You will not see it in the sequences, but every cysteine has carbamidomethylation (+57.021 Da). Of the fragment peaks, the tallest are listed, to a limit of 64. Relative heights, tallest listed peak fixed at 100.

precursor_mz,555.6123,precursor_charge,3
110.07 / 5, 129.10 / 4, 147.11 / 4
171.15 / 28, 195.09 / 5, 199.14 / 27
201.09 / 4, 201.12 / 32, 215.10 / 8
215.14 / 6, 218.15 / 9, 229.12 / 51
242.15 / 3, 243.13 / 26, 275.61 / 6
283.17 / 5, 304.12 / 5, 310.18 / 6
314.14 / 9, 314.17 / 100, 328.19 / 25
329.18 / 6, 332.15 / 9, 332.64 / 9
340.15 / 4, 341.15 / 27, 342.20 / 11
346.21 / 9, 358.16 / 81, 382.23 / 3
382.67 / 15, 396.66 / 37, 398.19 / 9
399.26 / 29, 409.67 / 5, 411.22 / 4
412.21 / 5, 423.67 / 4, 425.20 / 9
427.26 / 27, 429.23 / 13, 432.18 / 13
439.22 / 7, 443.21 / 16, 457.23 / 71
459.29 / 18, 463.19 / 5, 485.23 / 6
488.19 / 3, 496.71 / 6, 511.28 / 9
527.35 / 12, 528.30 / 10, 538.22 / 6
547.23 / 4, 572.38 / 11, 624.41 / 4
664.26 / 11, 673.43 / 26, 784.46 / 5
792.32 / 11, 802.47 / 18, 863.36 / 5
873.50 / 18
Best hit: HGHMSGGQAETLLQAK, probability 99%
PTMs: none; Intensity explained: 32%; Backbone bonds with an ion: 14 of 15; Source protein: Tyrosine-protein phosphatase non-receptor type 6 (PTPN6, P29350); Location: 112-127; Protein's organism: Homo sapiens
Assignments: [(396.66, "b(8) 2+"), (201.12, "y(2)-NH3"), (673.43, "y(6)"), (873.50, "y(8)"), (459.29, "y(4)"), (802.47, "y(7)"), (432.18, "b(9) 2+"), (572.38, "y(5)"), (664.26, "b(7)"), (792.32, "b(8)"), (314.14, "b(3)-H2O"), (332.64, "b(7) 2+"), (218.15, "y(2)"), (346.21, "y(3)"), (332.15, "b(3)"), (329.18, "y(3)-NH3"), (275.61, "b(5) 2+"), (496.71, "b(10) 2+"), (538.22, "b(11)-H2O 2+"), (463.19, "b(4)"), (110.07, "imm. H"), (863.36, "b(9)"), (195.09, "b(2)"), (784.46, "y(7)-H2O"), (304.12, "b(6) 2+"), (547.23, "b(11) 2+"), (423.67, "b(9)-NH3 2+"), (147.11, "y(1)"), (129.10, "y(1)-H2O"), (488.19, "b(10)-NH3 2+")]

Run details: Sample species: Homo sapiens. Fragmentation: HCD.